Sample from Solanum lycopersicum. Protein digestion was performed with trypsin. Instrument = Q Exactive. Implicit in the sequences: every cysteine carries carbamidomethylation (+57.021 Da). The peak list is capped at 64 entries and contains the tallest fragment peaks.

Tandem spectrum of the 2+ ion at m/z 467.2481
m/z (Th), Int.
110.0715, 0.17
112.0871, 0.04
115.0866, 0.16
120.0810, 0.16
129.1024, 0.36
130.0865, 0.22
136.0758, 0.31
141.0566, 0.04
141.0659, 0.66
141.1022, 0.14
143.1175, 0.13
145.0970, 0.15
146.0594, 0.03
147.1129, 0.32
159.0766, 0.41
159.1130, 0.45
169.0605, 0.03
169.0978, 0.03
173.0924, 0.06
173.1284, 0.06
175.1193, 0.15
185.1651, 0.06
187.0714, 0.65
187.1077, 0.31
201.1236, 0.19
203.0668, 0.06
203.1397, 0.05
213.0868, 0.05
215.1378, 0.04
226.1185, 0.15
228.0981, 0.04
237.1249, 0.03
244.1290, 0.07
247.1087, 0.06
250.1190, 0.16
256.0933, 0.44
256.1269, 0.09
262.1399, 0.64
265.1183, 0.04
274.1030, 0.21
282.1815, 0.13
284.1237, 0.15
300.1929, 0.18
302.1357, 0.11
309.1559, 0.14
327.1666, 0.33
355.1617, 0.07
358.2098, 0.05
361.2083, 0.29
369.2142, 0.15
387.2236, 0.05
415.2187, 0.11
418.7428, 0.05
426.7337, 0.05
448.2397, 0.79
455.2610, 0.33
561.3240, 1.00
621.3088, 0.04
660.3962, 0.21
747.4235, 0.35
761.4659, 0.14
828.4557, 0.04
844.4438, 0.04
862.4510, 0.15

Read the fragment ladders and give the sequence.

Precursor m/z 467.2481, charge 2+, neutral mass 932.482 Da.

y ions read from the C-terminal end; the starting point is water plus a proton (19.018):
y1 147.1129: +128.0951 = K
y2 262.1399: +115.0270 = D
y3 361.2083: +99.0684 = V
y4 448.2397: +87.0314 = S
y5 561.3240: +113.0843 = L/I
y6 660.3962: +99.0722 = V
y7 747.4235: +87.0273 = S
y8 862.4510: +115.0275 = D
Gap between the last y ion and the whole peptide (MH+): 71.04 = A

Reading from the N-terminal end, the b series starts at a proton (1.007):
b? 187.0714: +186.0641 = a gap that may be W, or A + D, or E + G (this step gives no order)
b? 274.1030: +87.0316 = S

Result: ADSVISVDK, 932.481 Da (calculated). Telling L from I takes more than these masses.

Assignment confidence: 99%
What each peak is:
- y1-H2O, 129.1024
- y1-NH3, 130.0865
- y1, 147.1129
- a2, 159.0766
- int(SV-CO), 159.1130
- b2-H2O, 169.0605
- int(SV-H2O), 169.0978
- int(IS-CO), 173.1284
- b2, 187.0714
- int(SV), 187.1077
- int(IS), 201.1236
- int(DS), 203.0668
- y2-H2O, 244.1290
- b3-H2O, 256.0933
- y2, 262.1399
- b3, 274.1030
- int(SVI-H2O), 282.1815
- int(DSV-H2O), 284.1237
- int(SVI), 300.1929
- int(DSV), 302.1357
- b4-H2O, 355.1617
- y3, 361.2083
- int(SVIS), 387.2236
- int(DSVI), 415.2187
- y4, 448.2397
- y5, 561.3240
- y6, 660.3962
- y7, 747.4235
- y8-H2O, 844.4438
- y8, 862.4510